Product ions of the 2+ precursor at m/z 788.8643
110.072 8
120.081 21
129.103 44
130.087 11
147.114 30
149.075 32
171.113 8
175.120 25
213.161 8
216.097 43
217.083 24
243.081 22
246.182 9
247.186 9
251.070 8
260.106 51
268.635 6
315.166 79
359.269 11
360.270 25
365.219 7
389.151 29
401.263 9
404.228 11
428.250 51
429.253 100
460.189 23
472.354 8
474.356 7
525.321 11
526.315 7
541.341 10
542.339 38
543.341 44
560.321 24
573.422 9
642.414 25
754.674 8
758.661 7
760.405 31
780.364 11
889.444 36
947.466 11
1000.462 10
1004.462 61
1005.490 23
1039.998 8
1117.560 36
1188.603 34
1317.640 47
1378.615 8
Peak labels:
mz,ion
175.120,y1 +R
404.228,y3 +QT
560.321,y5 +GV
760.405,y7 +AE
889.444,y8 +E
1004.462,y9 +D
1117.560,y10 +L
1188.603,y11 +A
1317.640,y12 +E
260.106,b2 +MQ
389.151,b3 +E
460.189,b4 +A
243.081,b2-NH3
780.364,parent-NH3++
Peptide call: MQEALDEAEGVQTR
Probability correct: 99%
Mods: none
Backbone bonds with an ion: 9 of 13
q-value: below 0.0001
Source protein: Sigma-54 dependent transcriptional regulator, Fis family (MXAN_0907, Q1DDV5)
Protein positions: 561-574
Precursor neutral mass: 1575.714 Da
Order not fixed by the main ion series: M1-Q2, A8-E9, G10-V11, Q12-T13

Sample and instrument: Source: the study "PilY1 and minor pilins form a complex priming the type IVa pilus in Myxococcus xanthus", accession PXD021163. The sample analysed here came from Myxococcus xanthus DK 1622. Experimental condition: strain: DK1622 derivative. Cleaved with trypsin. Instrument = Q Exactive.